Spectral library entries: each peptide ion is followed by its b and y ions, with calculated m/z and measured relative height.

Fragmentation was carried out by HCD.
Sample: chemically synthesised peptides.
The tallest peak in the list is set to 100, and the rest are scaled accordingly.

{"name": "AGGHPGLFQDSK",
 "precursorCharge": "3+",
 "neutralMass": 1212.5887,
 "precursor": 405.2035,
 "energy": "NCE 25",
 "mz_array": [129.066, 147.113, 234.145, 239.114, 239.119, 295.656, 312.653, 323.146, 349.172, 369.190, 369.195, 446.232, 477.220, 477.230, 514.762, 543.272, 571.783, 590.305, 624.299, 737.373, 737.383, 794.404, 891.457],
 "intensity_array": [4, 9, 21, 3, 3, 1, 3, 5, 7, 2, 2, 18, 10, 10, 7, 9, 100, 14, 10, 6, 6, 6, 33],
 "assignment": ["b2", "y1", "y2", "b6^2", "y4^2", "b7^2", "y5^2", "b4", "y3", "b8^2", "y6^2", "y8^2", "b6", "y4", "y9^2", "y10^2", "y11^2", "b7", "y5", "b8", "y6", "y7", "y8"]}

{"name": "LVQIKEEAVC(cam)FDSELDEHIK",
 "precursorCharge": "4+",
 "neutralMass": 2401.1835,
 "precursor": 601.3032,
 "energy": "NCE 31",
 "mz_array": [147.113, 213.160, 260.197, 341.218, 377.708, 397.256, 420.745, 454.302, 456.263, 464.875, 485.746, 526.298, 543.259, 616.793, 641.325, 650.303, 687.998, 696.809, 730.684, 746.343, 754.409, 763.707, 840.483, 883.452, 911.520, 970.484, 974.951, 1010.588, 1085.511, 1232.579, 1392.610],
 "intensity_array": [47, 100, 26, 51, 20, 29, 7, 13, 13, 11, 31, 43, 17, 31, 86, 17, 14, 73, 11, 8, 87, 10, 11, 31, 28, 67, 12, 16, 65, 37, 11],
 "assignment": ["y1", "b2", "y2", "b3", "y6^2", "y3", "b7^2", "b4", "b8^2", "y11^3", "y8^2", "y4", "y9^2", "y10^2", "y5", "y16^3", "y17^3", "y11^2", "y18^3", "y12^2", "y6", "y19^3", "b7", "y7", "b8", "y8", "y16^2", "b9", "y9", "y10", "y11"]}

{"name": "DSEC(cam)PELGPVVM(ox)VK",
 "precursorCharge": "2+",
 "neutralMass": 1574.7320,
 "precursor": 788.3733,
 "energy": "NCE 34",
 "mz_array": [147.113, 203.066, 246.181, 332.109, 393.217, 492.139, 492.285, 542.807, 622.823, 688.406, 718.235, 745.428, 831.319, 858.512, 987.554, 1084.607, 1244.638],
 "intensity_array": [96, 28, 19, 55, 44, 34, 30, 16, 17, 42, 6, 100, 6, 38, 12, 84, 6],
 "assignment": ["y1", "b2", "y2", "b3", "y3", "b4", "y4", "y10^2", "y11^2", "y6", "b6", "y7", "b7", "y8", "y9", "y10", "y11"]}

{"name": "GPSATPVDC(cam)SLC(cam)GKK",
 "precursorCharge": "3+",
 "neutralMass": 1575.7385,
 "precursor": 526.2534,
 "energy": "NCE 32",
 "mz_array": [147.113, 155.081, 242.114, 275.208, 303.176, 313.151, 332.229, 346.692, 414.198, 426.707, 484.220, 492.260, 511.251, 533.755, 582.281, 605.344, 610.320, 632.805, 668.323, 692.376, 711.839, 725.346, 760.366, 852.407, 967.434, 1066.502, 1163.555],
 "intensity_array": [19, 20, 9, 1, 1, 4, 6, 1, 5, 7, 6, 12, 5, 5, 100, 7, 1, 32, 7, 11, 20, 1, 1, 11, 22, 6, 14],
 "assignment": ["y1", "b2", "b3", "y2", "y5^2", "b4", "y3", "y6^2", "b5", "y7^2", "y8^2", "y4", "b6", "y9^2", "y10^2", "y5", "b7", "y11^2", "y12^2", "y6", "y13^2", "b8", "y14^2", "y7", "y8", "y9", "y10"]}

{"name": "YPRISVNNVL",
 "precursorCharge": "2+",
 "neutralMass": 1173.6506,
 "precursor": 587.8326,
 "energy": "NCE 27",
 "mz_array": [132.102, 231.170, 261.123, 345.213, 415.730, 417.224, 459.256, 472.751, 522.285, 530.309, 617.341, 716.409, 830.452, 944.495, 1011.595, 1043.563],
 "intensity_array": [7, 13, 1, 1, 11, 2, 5, 87, 34, 3, 3, 14, 31, 100, 1, 8],
 "assignment": ["y1", "y2", "b2", "y3", "b7^2", "b3", "y4", "b8^2", "b9^2", "b4", "b5", "b6", "b7", "b8", "y9", "b9"]}

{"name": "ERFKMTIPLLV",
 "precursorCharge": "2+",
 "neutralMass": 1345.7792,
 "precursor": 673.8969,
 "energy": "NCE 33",
 "mz_array": [118.086, 231.170, 286.151, 441.307, 502.273, 558.815, 615.357, 793.403, 906.487, 1003.539, 1116.623],
 "intensity_array": [6, 30, 5, 40, 37, 42, 10, 19, 100, 8, 40],
 "assignment": ["y1", "y2", "b2", "y4", "b8^2", "b9^2", "b10^2", "b6", "b7", "b8", "b9"]}

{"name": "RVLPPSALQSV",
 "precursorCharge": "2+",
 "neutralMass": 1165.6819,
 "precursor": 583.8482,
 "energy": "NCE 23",
 "mz_array": [118.086, 205.118, 256.177, 333.177, 361.221, 369.261, 417.763, 446.261, 466.314, 481.793, 517.298, 525.309, 604.330, 650.398, 701.383, 721.436, 798.436, 834.520, 911.520, 962.578, 1049.610],
 "intensity_array": [5, 53, 3, 22, 18, 100, 49, 7, 7, 34, 4, 94, 1, 14, 4, 87, 72, 81, 2, 70, 3],
 "assignment": ["y1", "y2", "b2", "y3", "b7^2", "b3", "b8^2", "y4", "b4", "b9^2", "y5", "b10^2", "y6", "b6", "y7", "b7", "y8", "b8", "y9", "b9", "b10"]}

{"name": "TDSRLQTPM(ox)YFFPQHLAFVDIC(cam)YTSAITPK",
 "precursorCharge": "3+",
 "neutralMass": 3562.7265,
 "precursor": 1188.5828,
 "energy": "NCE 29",
 "mz_array": [244.166, 345.213, 605.282, 802.405, 918.472, 933.436, 989.978, 1025.496, 1031.027, 1040.508, 1099.030, 1148.565, 1153.592, 1206.078, 1262.620, 1268.619, 1342.635, 1367.688, 1503.694, 1514.756, 1585.793, 1698.877, 1728.805],
 "intensity_array": [100, 53, 16, 27, 34, 60, 54, 65, 25, 22, 27, 50, 27, 27, 24, 57, 19, 32, 51, 33, 56, 20, 15],
 "assignment": ["y2", "y3", "b10^2", "b7", "y16^2", "b15^2", "b16^2", "b17^2", "y18^2", "y9", "b18^2", "b19^2", "y10", "b20^2", "b21^2", "y11", "b22^2", "y12", "b12", "y13", "y14", "y15", "b14"]}

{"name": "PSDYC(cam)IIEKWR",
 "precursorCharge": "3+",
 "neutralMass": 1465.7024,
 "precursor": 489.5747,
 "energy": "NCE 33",
 "mz_array": [175.119, 185.092, 245.150, 300.119, 309.672, 361.198, 366.214, 422.756, 463.182, 489.293, 502.771, 584.303, 618.336, 623.213, 641.816, 646.803, 685.332, 731.420, 736.297, 844.504, 849.381, 1004.535, 1167.598],
 "intensity_array": [19, 9, 3, 16, 1, 24, 9, 4, 15, 47, 23, 33, 100, 37, 25, 1, 74, 98, 15, 40, 1, 26, 4],
 "assignment": ["y1", "b2", "y3^2", "b3", "y4^2", "y2", "y5^2", "y6^2", "b4", "y3", "y7^2", "y8^2", "y4", "b5", "y9^2", "b10^2", "y10^2", "y5", "b6", "y6", "b7", "y7", "y8"]}

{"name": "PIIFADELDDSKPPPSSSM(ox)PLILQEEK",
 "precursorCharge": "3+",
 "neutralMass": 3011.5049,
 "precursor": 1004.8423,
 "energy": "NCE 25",
 "mz_array": [147.113, 211.144, 276.155, 324.228, 405.198, 471.297, 533.257, 542.334, 646.341, 657.361, 737.877, 759.425, 786.403, 786.403, 834.929, 898.977, 899.487, 942.493, 969.562, 1000.006, 1014.514, 1022.483, 1057.520, 1114.062, 1129.541, 1178.583, 1236.097, 1271.615, 1344.668, 1345.149, 1668.851],
 "intensity_array": [2, 71, 5, 43, 4, 18, 6, 15, 14, 12, 6, 4, 18, 18, 100, 8, 14, 13, 14, 4, 9, 5, 16, 14, 12, 10, 23, 29, 18, 34, 11],
 "assignment": ["y1", "b2", "y2", "b3", "y3", "b4", "y4", "b5", "y5", "b6", "y13^2", "y6", "y14^2", "b7", "y15^2", "y16^2", "b8", "y17^2", "y8", "y18^2", "b9", "b19^2", "y19^2", "y20^2", "b10", "y21^2", "y22^2", "y23^2", "b12", "y24^2", "y15"]}

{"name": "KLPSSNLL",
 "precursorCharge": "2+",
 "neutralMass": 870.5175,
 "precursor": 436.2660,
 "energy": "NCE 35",
 "mz_array": [132.102, 242.186, 245.186, 339.239, 426.271, 513.303, 627.346, 630.346, 740.430],
 "intensity_array": [100, 24, 19, 5, 7, 11, 84, 8, 23],
 "assignment": ["y1", "b2", "y2", "b3", "b4", "b5", "b6", "y6", "b7"]}